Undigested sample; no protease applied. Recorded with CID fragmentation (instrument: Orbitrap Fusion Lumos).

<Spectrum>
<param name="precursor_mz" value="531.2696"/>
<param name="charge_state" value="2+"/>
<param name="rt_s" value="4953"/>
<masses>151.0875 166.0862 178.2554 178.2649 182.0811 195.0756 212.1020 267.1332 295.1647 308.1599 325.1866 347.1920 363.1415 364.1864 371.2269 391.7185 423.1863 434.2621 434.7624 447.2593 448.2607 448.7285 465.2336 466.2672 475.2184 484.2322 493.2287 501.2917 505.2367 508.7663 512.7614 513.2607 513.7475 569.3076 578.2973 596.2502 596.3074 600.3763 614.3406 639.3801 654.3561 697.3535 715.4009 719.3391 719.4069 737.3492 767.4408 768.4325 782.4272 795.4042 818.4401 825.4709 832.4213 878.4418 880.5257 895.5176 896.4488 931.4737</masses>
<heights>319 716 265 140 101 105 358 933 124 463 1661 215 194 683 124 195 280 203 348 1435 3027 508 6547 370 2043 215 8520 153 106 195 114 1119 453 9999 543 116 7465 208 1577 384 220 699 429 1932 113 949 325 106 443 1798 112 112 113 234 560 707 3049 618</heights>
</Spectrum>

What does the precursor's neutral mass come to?
The m/z less the proton mass (1.00728), all multiplied by 2, is 1060.525 Da.

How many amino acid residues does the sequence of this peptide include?
The peptide has 9 residues.

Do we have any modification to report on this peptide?
The answer is no.

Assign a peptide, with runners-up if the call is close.
NPIPFPETF
Match confidence: 99%

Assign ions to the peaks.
{"y1": 166.0862, "y2": 267.1332, "y4": 493.2287, "y6": 737.3492, "b2": 212.1020, "b3": 325.1866, "b5": 569.3076, "b7": 795.4042, "b8": 896.4488, "y4-H2O": 475.2184, "y6-H2O": 719.3391, "y7-H2O": 832.4213, "b2-NH3": 195.0756, "b3-NH3": 308.1599, "b8-H2O": 878.4418}

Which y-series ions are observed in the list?
y1, y2, y4 and y6.